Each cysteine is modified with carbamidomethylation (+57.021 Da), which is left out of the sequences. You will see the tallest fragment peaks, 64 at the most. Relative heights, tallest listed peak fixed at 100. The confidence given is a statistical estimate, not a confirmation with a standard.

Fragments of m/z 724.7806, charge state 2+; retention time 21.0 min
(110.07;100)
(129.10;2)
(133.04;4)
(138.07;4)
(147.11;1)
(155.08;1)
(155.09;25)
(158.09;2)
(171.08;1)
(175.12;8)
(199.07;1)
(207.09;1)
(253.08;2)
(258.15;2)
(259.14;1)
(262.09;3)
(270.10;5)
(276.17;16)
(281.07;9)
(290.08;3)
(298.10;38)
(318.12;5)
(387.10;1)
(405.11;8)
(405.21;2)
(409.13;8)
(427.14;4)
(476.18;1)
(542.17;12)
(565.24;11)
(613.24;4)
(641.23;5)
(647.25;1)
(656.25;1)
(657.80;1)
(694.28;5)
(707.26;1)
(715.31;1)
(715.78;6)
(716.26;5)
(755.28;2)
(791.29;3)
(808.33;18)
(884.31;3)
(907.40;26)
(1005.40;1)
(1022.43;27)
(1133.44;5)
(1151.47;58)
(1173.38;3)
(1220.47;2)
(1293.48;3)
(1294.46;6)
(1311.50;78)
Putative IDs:
#1 HCEDVNECETR - 0.99
Calculated monoisotopic mass: 1447.5456 Da | Precursor error: +0.7 ppm | Intensity explained: 87% | Cleavages seen: 10 of 10 | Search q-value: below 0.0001 | From protein: Fibulin-2 (Fbln2, P37889) | Species: Mus musculus | Observed mass: 1447.547 Da
Identified fragments:
175.12 y1
276.17 y2
405.21 y3
565.24 y4
694.28 y5
808.33 y6
907.40 y7
1022.43 y8
1151.47 y9
1311.50 y10
656.25 y10++
298.10 b2
427.14 b3
542.17 b4
641.23 b5
755.28 b6
158.09 y1-NH3
259.14 y2-NH3
791.29 y6-NH3
1005.40 y8-NH3
1293.48 y10-H2O
1294.46 y10-NH3
647.25 y10-H2O++
409.13 b3-H2O
270.10 a2
613.24 a5
715.78 precursor-H2O++
716.26 precursor-NH3++
262.09 internal-CE-CO
290.08 internal-CE
387.10 internal-CED-H2O
405.11 internal-CED
110.07 immonium H
133.04 immonium C(cam)

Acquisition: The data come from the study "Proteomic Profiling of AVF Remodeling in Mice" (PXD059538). Organism of origin: Mus musculus. Recorded for this sample: material: inferior vena cava tissue; time: postoperative day 7. Proteolysis: trypsin. MS/MS acquired on Q Exactive HF.